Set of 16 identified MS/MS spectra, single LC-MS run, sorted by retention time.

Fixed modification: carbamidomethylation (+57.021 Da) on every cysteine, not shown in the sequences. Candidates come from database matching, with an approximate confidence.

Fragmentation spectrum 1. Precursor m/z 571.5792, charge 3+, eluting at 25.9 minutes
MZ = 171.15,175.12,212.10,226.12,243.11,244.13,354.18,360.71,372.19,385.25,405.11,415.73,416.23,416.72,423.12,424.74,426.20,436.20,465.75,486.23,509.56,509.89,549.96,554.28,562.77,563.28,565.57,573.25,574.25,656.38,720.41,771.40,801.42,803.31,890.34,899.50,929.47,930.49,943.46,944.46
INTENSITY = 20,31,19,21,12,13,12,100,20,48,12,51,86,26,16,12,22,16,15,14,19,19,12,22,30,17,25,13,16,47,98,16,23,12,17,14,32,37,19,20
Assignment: EGHEIASVSDDHTCR (confidence 90%)
Marked peaks:
175.12 → y1
565.57 → precursor-H2O+++
890.34 → y7
436.20 → y3
574.25 → y10++
573.25 → y4
803.31 → y6

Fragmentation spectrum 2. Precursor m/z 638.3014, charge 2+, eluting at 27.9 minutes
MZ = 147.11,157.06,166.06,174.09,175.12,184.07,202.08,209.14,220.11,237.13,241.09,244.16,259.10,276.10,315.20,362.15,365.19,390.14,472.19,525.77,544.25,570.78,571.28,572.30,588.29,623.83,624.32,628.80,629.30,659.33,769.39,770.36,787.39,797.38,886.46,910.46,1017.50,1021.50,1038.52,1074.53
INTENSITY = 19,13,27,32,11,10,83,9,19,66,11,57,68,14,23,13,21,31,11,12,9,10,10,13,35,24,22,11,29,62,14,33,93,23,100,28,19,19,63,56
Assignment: NSGMVQSQEAPK (confidence 99%)
Marked peaks:
886.46 → y8
787.39 → y7
202.08 → b2
259.10 → b3
659.33 → y6
244.16 → y2
1074.53 → y10
770.36 → y7-NH3
174.09 → a2
390.14 → b4
629.30 → precursor-H2O++
315.20 → y3
1017.50 → y9
147.11 → y1
276.10 → SGM internal
362.15 → a4
472.19 → b5-NH3
241.09 → b3-H2O
184.07 → b2-H2O
Further peaks fit a co-eluting peptide: VHQLYETTQR/2 at m/z 637.83, with y1 175.12, b2 237.13, b3 365.19, y6 797.38, y7 910.46, y8 1038.52

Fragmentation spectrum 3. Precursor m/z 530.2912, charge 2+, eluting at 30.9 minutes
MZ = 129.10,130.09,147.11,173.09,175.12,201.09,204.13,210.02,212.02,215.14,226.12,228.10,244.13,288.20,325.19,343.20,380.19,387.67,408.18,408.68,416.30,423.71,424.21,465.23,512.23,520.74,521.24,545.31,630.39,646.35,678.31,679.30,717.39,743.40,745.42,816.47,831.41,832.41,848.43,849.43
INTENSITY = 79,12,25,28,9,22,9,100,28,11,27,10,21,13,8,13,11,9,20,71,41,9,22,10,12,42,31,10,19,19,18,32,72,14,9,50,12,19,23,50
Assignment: DKVATLAEGR (confidence 99%)
Marked peaks:
717.39 → y7
816.47 → y8
226.12 → b2-H2O
244.13 → b2
646.35 → y6
343.20 → b3
545.31 → y5
175.12 → y1
325.19 → b3-H2O

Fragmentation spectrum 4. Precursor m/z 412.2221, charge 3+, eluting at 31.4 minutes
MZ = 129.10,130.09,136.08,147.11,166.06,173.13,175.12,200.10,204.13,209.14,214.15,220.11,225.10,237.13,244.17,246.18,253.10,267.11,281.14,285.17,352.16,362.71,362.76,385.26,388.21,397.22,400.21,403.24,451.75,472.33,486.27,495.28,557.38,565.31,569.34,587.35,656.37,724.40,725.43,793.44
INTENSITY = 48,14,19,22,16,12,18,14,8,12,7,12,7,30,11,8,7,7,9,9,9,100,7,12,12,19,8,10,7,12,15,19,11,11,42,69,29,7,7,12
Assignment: SGTPVHSPSPIR (confidence 99%)
Marked peaks:
569.34 → y5
656.37 → y6
397.22 → y7++
495.28 → y9++
175.12 → y1
486.27 → y9-H2O++
385.26 → y3
793.44 → y7
388.21 → y7-H2O++
565.31 → y11-H2O++
281.14 → b6-H2O++
285.17 → y5++

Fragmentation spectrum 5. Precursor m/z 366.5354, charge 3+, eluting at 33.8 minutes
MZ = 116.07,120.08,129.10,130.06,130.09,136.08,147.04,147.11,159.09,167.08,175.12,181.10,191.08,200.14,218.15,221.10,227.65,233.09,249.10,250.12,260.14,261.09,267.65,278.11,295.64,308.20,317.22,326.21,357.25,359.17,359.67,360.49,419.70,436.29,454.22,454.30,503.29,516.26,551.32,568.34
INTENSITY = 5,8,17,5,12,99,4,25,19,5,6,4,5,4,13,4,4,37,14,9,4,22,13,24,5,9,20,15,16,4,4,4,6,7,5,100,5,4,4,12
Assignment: NGSSANIPPLK (confidence 90%)
Marked peaks:
454.30 → y4
147.11 → y1
129.10 → y1-H2O
357.25 → y3
130.09 → y1-NH3
308.20 → IPP internal
436.29 → y4-H2O
227.65 → y4++

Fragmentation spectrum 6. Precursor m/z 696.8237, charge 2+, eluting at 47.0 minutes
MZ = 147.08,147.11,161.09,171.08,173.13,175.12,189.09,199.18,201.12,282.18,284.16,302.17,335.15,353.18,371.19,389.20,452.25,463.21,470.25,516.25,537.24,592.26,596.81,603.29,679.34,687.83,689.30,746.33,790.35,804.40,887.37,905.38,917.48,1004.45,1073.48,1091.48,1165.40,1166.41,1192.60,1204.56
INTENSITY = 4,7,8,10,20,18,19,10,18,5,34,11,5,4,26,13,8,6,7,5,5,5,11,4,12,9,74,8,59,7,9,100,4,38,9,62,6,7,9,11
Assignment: STLSVDTPEQCR (confidence 99%)
Marked peaks:
905.38 → y7
689.30 → y5
1091.48 → y9
790.35 → y6
1004.45 → y8
284.16 → b3-H2O
371.19 → b4-H2O
173.13 → LS-CO internal
189.09 → b2
201.12 → LS internal
175.12 → y1
389.20 → b4
302.17 → b3
1204.56 → y10
171.08 → b2-H2O
1073.48 → y9-H2O
687.83 → precursor-H2O++
887.37 → y7-H2O
161.09 → a2
463.21 → y3
335.15 → y2
537.24 → y9-H2O++
592.26 → y4
603.29 → b6

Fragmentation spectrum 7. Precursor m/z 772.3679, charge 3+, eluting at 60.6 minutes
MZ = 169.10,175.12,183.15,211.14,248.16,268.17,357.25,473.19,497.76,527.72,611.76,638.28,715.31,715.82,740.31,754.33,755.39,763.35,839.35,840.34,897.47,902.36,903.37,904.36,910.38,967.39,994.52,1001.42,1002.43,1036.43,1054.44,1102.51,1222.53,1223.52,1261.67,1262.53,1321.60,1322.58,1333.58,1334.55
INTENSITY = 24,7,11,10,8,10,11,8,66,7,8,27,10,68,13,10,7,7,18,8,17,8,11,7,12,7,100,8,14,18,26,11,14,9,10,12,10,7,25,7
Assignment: SHVEDGDVAGSPAVPPAEQDPIK (confidence 90%)
Marked peaks:
994.52 → y9
497.76 → y9++
638.28 → PPAEQD internal
1054.44 → b11
169.10 → PA internal
1036.43 → b11-H2O
839.35 → b8
897.47 → y8
1222.53 → b13
910.38 → b9
183.15 → PI-CO internal
357.25 → y3
268.17 → PAV internal
1321.60 → b14
1261.67 → y12
211.14 → PI internal
611.76 → b13++
967.39 → b10
527.72 → b11++

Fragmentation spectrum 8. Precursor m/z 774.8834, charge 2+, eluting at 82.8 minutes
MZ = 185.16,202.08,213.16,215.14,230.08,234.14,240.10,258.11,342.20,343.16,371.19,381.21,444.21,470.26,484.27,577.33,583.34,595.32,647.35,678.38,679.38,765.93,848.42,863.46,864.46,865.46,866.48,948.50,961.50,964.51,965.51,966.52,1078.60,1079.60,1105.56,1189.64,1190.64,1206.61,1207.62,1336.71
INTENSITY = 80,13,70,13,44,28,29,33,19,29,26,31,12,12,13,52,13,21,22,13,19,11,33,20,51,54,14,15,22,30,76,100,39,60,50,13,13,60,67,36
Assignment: NDITGSLSNPEVFR (confidence 90%)
Marked peaks:
1207.62 → y11 isotope
1206.61 → y11
1105.56 → y10
230.08 → b2
848.42 → y7
343.16 → b3
647.35 → y5
961.50 → y8
202.08 → a2
444.21 → b4
Further peaks fit a co-eluting peptide: VLEQLTGQTPVFSK/2 at m/z 773.93, with b2 213.16, y2 234.14, b3 342.20, y3 381.21, b4 470.26, y5 577.33, b5 583.34, y6 678.38, y8 863.46, y9 964.51

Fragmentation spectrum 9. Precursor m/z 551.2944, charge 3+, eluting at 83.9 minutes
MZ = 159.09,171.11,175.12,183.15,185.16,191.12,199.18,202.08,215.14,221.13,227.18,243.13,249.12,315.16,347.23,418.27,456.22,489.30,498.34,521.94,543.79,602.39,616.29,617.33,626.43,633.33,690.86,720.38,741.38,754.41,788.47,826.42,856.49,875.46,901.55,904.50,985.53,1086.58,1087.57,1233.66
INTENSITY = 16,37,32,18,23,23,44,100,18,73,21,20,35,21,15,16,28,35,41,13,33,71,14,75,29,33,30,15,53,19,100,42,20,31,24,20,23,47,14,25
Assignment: AVTFFTEDDKPLLR (confidence 99%)
Marked peaks:
617.33 → y10++
741.38 → y12++
1086.58 → y9
498.34 → y4
171.11 → b2
543.79 → y9++
175.12 → y1
690.86 → y11++
626.43 → y5
1233.66 → y10
985.53 → y8
856.49 → y7
Further peaks fit a co-eluting peptide: SNIWLAAVTK/2 at m/z 551.81, with b2 202.08, b3 315.16, y3 347.23, y4 418.27, y5 489.30, y6 602.39, y7 788.47, y8 901.55

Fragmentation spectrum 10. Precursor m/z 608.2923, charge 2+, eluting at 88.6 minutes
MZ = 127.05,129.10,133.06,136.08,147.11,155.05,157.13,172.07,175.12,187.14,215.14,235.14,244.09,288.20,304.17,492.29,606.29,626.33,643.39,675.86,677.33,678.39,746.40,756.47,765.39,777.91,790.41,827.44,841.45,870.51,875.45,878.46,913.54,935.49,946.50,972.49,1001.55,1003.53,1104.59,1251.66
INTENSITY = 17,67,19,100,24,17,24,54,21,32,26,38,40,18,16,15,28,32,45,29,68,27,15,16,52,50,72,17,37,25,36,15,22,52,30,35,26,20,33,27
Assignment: DQMYYNLLR (confidence 99%)
Marked peaks:
136.08 → imm Y
244.09 → b2
841.45 → y6
972.49 → y7
678.39 → y5
175.12 → y1
288.20 → y2
Further peaks fit a co-eluting peptide: TLMNLGGLAVAR/2 at m/z 608.34, with b2 215.14, y7 643.39, y8 756.47, y9 870.51, y10 1001.55

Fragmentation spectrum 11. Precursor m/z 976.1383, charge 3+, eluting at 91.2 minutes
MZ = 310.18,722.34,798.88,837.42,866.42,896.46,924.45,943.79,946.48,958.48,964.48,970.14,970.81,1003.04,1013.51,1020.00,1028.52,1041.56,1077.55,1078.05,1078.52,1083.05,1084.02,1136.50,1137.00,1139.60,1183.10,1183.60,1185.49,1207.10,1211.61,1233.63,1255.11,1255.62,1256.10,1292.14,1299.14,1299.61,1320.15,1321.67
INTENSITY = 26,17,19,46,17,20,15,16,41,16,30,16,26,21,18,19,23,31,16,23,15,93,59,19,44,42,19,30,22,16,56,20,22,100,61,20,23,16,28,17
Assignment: VGMGCGSICITQEVLACGRPQATAVYK (confidence 90%)
Marked peaks:
1083.05 → y19++
1211.61 → y22++
1139.60 → y20++
946.48 → y17++
1183.60 → y21++ isotope
1320.15 → y24++
310.18 → y2
1003.04 → y18++
1136.50 → b11
1183.10 → y21++
1321.67 → y12
970.14 → precursor-H2O+++

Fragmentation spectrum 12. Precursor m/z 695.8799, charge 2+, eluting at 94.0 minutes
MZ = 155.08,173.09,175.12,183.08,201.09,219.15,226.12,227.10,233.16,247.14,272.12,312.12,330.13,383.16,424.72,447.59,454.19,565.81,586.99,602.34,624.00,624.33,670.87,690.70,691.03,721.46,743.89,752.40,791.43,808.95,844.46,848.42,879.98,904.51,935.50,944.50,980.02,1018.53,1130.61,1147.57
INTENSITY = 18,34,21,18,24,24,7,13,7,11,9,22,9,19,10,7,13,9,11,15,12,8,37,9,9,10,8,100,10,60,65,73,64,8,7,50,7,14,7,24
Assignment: FIPEITTSDVLR (confidence 90%)
Marked peaks:
175.12 → y1
791.43 → y7
565.81 → y10++
904.51 → y8
1130.61 → y10
233.16 → a2

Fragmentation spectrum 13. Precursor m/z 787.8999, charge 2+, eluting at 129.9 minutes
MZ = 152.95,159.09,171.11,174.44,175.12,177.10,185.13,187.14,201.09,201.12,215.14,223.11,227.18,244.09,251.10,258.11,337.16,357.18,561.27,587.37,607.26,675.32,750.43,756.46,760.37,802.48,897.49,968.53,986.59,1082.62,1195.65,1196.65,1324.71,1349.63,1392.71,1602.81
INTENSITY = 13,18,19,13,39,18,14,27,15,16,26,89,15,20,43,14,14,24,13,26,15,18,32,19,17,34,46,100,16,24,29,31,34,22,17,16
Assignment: SYENLAFYWILR (confidence 99%)
Marked peaks:
968.53 → y7
223.11 → a2
897.49 → y6
251.10 → b2
175.12 → y1
1324.71 → y10
750.43 → y5
1196.65 → y9 isotope
1195.65 → y9
587.37 → y4
357.18 → ENL internal
244.09 → EN internal
159.09 → imm W
607.26 → b5
227.18 → IL internal
185.13 → LA internal

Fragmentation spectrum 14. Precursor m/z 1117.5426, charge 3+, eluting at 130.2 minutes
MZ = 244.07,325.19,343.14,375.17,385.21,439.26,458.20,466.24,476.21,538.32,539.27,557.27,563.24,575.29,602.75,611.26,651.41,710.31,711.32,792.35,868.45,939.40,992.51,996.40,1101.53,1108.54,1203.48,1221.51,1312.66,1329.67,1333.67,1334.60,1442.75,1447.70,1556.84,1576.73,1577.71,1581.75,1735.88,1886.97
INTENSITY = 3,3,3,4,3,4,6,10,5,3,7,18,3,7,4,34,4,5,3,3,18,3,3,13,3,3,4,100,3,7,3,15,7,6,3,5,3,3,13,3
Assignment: TICTVPIIDVINGNTYEIIPQGGGDEDGYAR (confidence 90%)
Marked peaks:
1221.51 → y12
611.26 → y12++
557.27 → b5-H2O
1334.60 → y13
996.40 → y10
466.24 → y4
575.29 → b5
1447.70 → y14
458.20 → b4-H2O
476.21 → b4
710.31 → y6
1576.73 → y15
375.17 → b3
439.26 → PIID internal
602.75 → y12-NH3++
651.41 → PIIDVI internal
1203.48 → y12-H2O
538.32 → PIIDV internal
939.40 → y9

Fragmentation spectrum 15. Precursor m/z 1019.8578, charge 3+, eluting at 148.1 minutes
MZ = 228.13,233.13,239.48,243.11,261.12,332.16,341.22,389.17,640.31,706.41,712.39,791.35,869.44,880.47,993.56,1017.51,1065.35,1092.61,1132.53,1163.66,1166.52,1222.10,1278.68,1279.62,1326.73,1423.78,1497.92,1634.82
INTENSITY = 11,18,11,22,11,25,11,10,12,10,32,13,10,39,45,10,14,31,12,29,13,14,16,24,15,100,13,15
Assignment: IASCMEVLDLFLNQPYAVLSSFVLAEK (confidence 90%)
Marked peaks:
1423.78 → y13
993.56 → y9
880.47 → y8
712.39 → y13++
1092.61 → y10
1163.66 → y11
332.16 → PYA internal
1279.62 → b11
243.11 → NQ internal
233.13 → PY-CO internal
1326.73 → y12
1634.82 → b14
791.35 → b7
1132.53 → b10
228.13 → LN internal
261.12 → PY internal
706.41 → y6

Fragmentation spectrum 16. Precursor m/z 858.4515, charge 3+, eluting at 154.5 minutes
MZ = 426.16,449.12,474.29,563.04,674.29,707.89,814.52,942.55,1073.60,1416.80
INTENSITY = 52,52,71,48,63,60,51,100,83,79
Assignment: NTTEEVIQELTELMQQLVDIVK (confidence 90%)
Marked peaks:
942.55 → y8
1073.60 → y9
1416.80 → y12
474.29 → y4
674.29 → b6
814.52 → y7

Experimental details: Sampled organism(s): Cricetulus griseus. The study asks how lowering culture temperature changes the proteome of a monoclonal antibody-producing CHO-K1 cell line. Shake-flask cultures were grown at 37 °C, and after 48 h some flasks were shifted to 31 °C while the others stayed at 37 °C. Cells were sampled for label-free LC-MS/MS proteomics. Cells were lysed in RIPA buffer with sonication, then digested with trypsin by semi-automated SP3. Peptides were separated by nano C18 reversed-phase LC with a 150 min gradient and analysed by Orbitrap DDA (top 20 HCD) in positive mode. Sample conditions: strain: CHO-K1 (monoclonal antibody producing); material: cells; medium: SFM-II; treatment: temperature shift to 31 °C. The digesting enzyme was trypsin. Tandem mass spectra were obtained on Orbitrap Eclipse by means of HCD fragmentation.